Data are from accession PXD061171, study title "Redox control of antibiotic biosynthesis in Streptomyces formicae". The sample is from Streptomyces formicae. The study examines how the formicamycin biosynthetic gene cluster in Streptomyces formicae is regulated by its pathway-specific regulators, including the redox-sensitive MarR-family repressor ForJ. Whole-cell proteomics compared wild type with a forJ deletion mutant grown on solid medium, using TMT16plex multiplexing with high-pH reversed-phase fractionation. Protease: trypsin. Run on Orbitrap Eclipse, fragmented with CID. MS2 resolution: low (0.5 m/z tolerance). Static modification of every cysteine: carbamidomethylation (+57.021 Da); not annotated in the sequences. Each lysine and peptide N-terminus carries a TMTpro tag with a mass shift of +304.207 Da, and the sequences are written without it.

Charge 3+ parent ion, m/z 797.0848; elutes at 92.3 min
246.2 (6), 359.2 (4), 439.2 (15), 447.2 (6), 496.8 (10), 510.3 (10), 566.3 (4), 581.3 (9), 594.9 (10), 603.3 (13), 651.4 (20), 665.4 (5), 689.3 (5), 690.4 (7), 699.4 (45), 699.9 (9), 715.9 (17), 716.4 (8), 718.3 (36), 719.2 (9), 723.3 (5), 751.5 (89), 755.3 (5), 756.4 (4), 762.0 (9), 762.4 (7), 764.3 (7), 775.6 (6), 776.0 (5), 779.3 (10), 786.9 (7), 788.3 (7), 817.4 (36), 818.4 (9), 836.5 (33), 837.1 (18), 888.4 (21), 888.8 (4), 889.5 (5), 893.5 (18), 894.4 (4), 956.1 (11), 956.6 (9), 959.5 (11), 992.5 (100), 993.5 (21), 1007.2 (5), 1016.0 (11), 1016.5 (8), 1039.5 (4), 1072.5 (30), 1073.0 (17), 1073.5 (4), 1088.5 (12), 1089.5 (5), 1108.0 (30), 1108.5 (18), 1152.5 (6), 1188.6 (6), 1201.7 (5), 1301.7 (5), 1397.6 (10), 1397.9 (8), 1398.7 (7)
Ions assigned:
- 246.2: y2 +AR
- 359.2: y3 +L
- 603.3: y5 +DE
- 718.3: y6 +D
- 817.4: y7 +V
- 888.4: y8 +A
- 959.5: y9 +A
- 1088.5: y10 +E
- 1201.7: y11 +I
- 699.4: y13++ +PV
- 665.4: b4
- 764.3: b5 +V
- 893.5: b6 +E
- 496.8: b7++ +V
- 1188.6: b9 +PV
- 594.9: b9++
- 1301.7: b10 +I
- 715.9: b11++ +E
- 751.5: b12++ +A
- 786.9: b13++ +A
- 836.5: b14++ +V
- 1016.0: b17++ +DDE
- 1073.0: b18++ +L
- 1108.0: b19++ +A
- 690.4: y13-H2O++
- 1007.2: b17-H2O++
- 992.5: b7 or y19++
- 719.2: y6 13C
- 818.4: y7 13C
- 894.4: b6 13C
Proposed peptide: TSGDVEVPVIEAAVDDELAR (0.99)
Modified residues: only the fixed ones
Formula: C96[13C]7H170N24[15N]2O38
Intensity explained: 65%
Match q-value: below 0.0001
Protein match: Zinc protease (KY5_5973, A0A291QH06)
Precursor neutral mass: 2388.233 Da
Residues whose order the peaks leave open: T1-D4, P8-V9, D16-E17